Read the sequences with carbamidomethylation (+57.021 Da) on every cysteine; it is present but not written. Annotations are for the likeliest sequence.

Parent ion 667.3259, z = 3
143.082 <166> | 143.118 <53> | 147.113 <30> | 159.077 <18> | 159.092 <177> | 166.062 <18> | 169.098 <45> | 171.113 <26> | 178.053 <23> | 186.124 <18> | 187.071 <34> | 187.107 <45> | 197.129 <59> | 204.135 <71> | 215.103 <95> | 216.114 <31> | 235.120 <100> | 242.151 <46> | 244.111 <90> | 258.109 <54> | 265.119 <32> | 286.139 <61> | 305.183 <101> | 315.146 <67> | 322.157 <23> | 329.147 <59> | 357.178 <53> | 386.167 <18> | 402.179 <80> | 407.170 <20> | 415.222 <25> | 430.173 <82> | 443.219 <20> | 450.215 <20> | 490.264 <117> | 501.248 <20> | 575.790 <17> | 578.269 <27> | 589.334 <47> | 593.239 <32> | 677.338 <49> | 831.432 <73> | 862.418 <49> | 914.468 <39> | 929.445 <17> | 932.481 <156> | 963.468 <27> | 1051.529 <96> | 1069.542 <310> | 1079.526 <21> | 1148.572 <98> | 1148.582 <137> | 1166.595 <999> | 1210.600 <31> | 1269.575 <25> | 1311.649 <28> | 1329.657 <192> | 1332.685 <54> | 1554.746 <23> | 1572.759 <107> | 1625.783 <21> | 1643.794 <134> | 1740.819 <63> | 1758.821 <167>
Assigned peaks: {"147.113": "y1 +K", "204.135": "y2 +G", "305.183": "y3 +T", "490.264": "y5 +GQ", "589.334": "y6 +V", "831.432": "y8 +NQ", "932.481": "y9 +T", "1069.542": "y10 +H", "1166.595": "y11 +P", "1329.657": "y12 +Y", "1572.759": "y14 +GW", "1643.794": "y15 +A", "1758.821": "y16 +D", "929.445": "y17^2+ +V", "143.082": "b2 +AA", "242.151": "b3 +V", "357.178": "b4 +D", "186.124": "y2-18", "187.107": "y2-17", "914.468": "y9-18", "1051.529": "y10-18", "1148.582": "y11-18", "1311.649": "y12-18", "1554.746": "y14-18", "1625.783": "y15-18", "1740.819": "y16-18", "143.118": "internal AV-28", "159.077": "internal TG", "171.113": "internal AV", "187.071": "internal DA", "215.103": "internal VD", "216.114": "internal GW-28", "235.120": "internal PH", "244.111": "internal GW", "286.139": "internal AVD", "315.146": "internal AGW", "407.170": "internal GWY", "430.173": "internal DAGW", "578.269": "internal PHTNQ", "677.338": "internal PHTNQV", "159.092": "imm W"}
Candidates, best first:
1. AAVDAGWYPHTNQVGQTGK, probability 0.99
Mods: none | Formula: C88H130N26O28 | Error: +0.5 ppm | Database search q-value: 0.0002 | Precursor neutral mass: 1998.956 Da | Residues the ladder does not order: G6-W7, N12-Q13, G15-Q16

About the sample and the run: Sample species: Streptomyces rimosus subsp. rimosus. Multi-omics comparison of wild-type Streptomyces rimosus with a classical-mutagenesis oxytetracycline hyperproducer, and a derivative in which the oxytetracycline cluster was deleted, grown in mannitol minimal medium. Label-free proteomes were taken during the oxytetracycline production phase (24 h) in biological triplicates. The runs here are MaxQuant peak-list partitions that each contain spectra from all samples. Conditions of this sample: material: cells. Peptides were produced with trypsin as the protease. Measured on Q Exactive HF. Fragment m/z values are singly charged equivalents where a charge could be assigned, and as recorded otherwise.